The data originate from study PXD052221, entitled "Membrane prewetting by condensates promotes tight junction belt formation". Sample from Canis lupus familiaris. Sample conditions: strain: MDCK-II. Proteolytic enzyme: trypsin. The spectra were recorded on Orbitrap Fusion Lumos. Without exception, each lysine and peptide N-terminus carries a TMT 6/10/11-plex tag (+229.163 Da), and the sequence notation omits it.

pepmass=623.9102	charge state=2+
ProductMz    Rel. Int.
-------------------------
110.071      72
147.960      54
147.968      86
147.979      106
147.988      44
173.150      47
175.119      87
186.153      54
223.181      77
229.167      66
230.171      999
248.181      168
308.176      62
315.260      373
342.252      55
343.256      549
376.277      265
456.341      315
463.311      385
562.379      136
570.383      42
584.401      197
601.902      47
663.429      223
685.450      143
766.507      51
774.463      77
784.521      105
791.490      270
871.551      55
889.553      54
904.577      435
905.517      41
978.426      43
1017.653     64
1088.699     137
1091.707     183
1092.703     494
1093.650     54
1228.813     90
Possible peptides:
#1 LLQLSSK (prob. 0.90)
Molecular formula: C51[13C]8H105N11[15N]2O15; Calculated mass: 1245.8062 Da; Error: -0.3 ppm; Share of listed intensity explained: 63%; Bond coverage: 5 of 6; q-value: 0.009; Measured neutral mass: 1245.806 Da; Order not fixed by the main ion series: L4-S5
Fragment assignments: 376.277 -> y1; 463.311 -> y2; 663.429 -> y4; 791.490 -> y5; 904.577 -> y6; 343.256 -> b1; 456.341 -> b2; 584.401 -> b3; 784.521 -> b5; 871.551 -> b6; 774.463 -> y5-17; 766.507 -> b5-18; 315.260 -> a1; 230.171 -> intact tag